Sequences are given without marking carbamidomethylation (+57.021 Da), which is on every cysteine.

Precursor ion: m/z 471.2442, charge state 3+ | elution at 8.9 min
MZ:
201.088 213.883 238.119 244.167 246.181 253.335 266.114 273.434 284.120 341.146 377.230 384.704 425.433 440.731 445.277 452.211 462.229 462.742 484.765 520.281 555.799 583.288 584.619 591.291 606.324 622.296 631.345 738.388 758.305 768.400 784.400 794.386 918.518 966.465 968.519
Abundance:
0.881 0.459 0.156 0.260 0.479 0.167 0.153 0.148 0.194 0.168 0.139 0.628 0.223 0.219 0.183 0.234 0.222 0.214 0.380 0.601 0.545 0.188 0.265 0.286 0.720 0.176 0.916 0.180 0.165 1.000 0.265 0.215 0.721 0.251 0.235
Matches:
1. AETAAK(+72.02)HGEAQVK (0.75)
Neutral mass: 1410.711 Da
Peaks accounted for:
* 201.088 = b2+
* 246.181 = y2+
* 384.704 = y7++
* 445.277 = y4+
* 484.765 = y8++
* 520.281 = y9++
* 555.799 = y10++
* 606.324 = y11++
* 631.345 = y6+
* 768.400 = y7+
* 968.519 = y8+

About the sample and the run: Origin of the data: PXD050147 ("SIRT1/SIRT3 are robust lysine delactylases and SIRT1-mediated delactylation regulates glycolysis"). Biological source: Homo sapiens. enzyme=trypsin. The instrument in this experiment was Q Exactive HF; ions were fragmented by HCD.